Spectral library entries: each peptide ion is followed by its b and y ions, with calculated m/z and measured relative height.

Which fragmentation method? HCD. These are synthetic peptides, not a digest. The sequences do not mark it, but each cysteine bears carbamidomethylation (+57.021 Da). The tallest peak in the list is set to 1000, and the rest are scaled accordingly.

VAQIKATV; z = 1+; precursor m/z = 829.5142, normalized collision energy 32
299.171 : 1000 [b3]
418.266 : 310 [y4]
611.388 : 310 [b6]
412.255 : 200 [b4]
171.113 : 90 [b2]
712.435 : 90 [b7]
531.350 : 70 [y5]
540.350 : 50 [b5]
730.446 : 30 [y7]

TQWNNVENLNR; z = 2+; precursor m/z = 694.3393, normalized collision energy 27
1158.565 : 1000 [y9]
230.114 : 760 [b2]
645.331 : 490 [y5]
972.486 : 460 [y8]
858.443 : 270 [y7]
579.786 : 230 [y9^2]
744.400 : 190 [y6]
516.289 : 180 [y4]
289.162 : 130 [y2]
416.193 : 100 [b3]
402.246 : 70 [y3]
175.119 : 60 [y1]
743.347 : 60 [b6]
644.279 : 50 [b5]
530.236 : 40 [b4]
643.815 : 30 [y10^2]
1099.517 : 20 [b9]

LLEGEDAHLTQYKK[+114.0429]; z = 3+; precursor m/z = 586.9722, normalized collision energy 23
766.871 : 1000 [y12^2]
702.349 : 270 [y11^2]
227.175 : 210 [b2]
823.413 : 190 [y13^2]
356.218 : 30 [b3]
551.804 : 30 [y8^2]
261.156 : 20 [y1]
552.314 : 20 [y3]
609.317 : 20 [y9^2]
673.839 : 20 [y10^2]
781.420 : 20 [y5]
389.251 : 10 [y2]
894.504 : 10 [y6]

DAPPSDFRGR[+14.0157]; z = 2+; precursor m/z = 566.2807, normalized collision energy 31
508.767 : 1000 [y9^2]
473.249 : 560 [y8^2]
848.437 : 80 [y7]
549.326 : 60 [y4]
424.722 : 50 [y7^2]
187.071 : 10 [b2]
284.124 : 10 [b3]
945.490 : 10 [y8]